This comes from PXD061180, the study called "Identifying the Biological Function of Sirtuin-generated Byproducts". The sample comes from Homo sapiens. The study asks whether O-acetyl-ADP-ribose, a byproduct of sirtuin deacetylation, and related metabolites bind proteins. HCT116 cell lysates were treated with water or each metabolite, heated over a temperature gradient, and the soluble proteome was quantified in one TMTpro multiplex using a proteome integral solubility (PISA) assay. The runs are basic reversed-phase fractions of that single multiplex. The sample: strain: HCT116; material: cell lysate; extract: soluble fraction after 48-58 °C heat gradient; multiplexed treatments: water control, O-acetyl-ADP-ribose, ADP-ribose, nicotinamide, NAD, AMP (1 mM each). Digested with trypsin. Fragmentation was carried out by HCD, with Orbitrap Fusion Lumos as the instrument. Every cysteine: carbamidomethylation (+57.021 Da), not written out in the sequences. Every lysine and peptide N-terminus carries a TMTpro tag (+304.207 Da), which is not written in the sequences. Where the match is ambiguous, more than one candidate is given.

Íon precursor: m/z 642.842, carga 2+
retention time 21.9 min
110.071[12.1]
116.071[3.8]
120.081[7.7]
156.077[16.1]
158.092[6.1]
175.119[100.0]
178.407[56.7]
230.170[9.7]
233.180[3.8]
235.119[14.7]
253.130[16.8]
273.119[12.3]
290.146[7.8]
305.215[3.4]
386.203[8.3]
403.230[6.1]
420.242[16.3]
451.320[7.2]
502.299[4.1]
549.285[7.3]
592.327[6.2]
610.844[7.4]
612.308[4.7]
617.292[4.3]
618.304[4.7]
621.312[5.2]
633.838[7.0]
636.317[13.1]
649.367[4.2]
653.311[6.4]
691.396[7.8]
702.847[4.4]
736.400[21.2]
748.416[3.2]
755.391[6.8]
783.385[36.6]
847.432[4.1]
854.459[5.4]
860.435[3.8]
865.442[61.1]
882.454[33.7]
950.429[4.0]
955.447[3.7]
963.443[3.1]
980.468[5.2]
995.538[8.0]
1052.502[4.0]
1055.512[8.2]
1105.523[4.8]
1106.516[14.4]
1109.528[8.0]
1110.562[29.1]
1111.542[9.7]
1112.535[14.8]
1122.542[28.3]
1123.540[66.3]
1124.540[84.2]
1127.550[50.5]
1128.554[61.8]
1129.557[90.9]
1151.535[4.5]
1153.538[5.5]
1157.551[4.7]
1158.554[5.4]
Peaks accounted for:
- 175.119: y1
- 865.442: y7
- 783.385: b4
- 882.454: b5
- 1110.562: b7
- 736.400: y6
- 420.242: b1
- 636.317: b3
- 273.119: y2-NH3
- 386.203: y3-NH3
- 995.538: b6
- 290.146: y2
- 120.081: F immonium
- 549.285: b2
- 633.838: precursor-H2O++
- 755.391: a4
- 158.092: y1-NH3
- 403.230: y3
- 854.459: a5
- 618.304: b3-H2O
- 649.367: y5
- 847.432: y7-H2O
- 502.299: y4
- 305.215: cleaved tag
Matches:
  DESFVIDR | near certain
Mods: only the fixed ones
Molecular formula: C50[13C]7H90N12[15N]2O19
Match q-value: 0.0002
From protein: Protocadherin Fat 1 (FAT1, Q14517)
Protein positions: 2748-2755
Protein's organism: Homo sapiens
Neutral mass: 1283.669 Da